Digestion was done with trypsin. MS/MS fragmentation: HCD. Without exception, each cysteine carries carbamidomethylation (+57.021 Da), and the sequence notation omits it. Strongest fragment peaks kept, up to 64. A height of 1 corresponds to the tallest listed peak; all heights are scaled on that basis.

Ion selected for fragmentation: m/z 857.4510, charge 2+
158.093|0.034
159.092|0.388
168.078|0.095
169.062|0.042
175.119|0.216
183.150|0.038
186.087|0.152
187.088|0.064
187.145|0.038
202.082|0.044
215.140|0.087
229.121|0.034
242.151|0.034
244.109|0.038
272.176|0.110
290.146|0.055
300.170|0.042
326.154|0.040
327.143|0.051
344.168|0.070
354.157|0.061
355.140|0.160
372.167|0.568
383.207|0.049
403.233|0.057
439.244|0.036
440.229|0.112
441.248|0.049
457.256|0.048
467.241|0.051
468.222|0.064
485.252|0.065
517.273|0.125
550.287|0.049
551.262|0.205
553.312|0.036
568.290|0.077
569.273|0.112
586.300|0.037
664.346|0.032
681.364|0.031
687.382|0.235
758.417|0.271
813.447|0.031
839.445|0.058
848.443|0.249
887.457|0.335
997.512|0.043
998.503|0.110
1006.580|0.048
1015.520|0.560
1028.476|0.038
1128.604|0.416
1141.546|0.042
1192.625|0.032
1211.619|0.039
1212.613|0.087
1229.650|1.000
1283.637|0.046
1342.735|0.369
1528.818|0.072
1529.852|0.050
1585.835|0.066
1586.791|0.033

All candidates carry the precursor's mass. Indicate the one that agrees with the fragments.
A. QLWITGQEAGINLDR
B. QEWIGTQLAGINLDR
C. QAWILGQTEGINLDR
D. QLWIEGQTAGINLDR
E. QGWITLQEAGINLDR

QGWITLQEAGINLDR, listed as E. The matched b and y ions number 10 for A, 7 for B, 6 for C, 8 for D and 17 for E.

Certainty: almost certain
Assignments:
175.119  y1
290.146  y2
403.233  y3
517.273  y4
687.382  y6
758.417  y7
887.457  y8
1015.520  y9
1128.604  y10
1229.650  y11
1342.735  y12
1528.818  y13
1585.835  y14
186.087  b2
372.167  b3
485.252  b4
586.300  b5
997.512  y9-H2O
1212.613  y11-NH3
168.078  b2-H2O
169.062  b2-NH3
354.157  b3-H2O
355.140  b3-NH3
467.241  b4-H2O
468.222  b4-NH3
568.290  b5-H2O
569.273  b5-NH3
158.093  a2
457.256  a4
848.443  p-H2O++
187.145  int. IT-CO
215.140  int. IT
229.121  int. LD
242.151  int. LQ
244.109  int. GW
272.176  int. WI-CO
300.170  int. WI
159.092  W immonium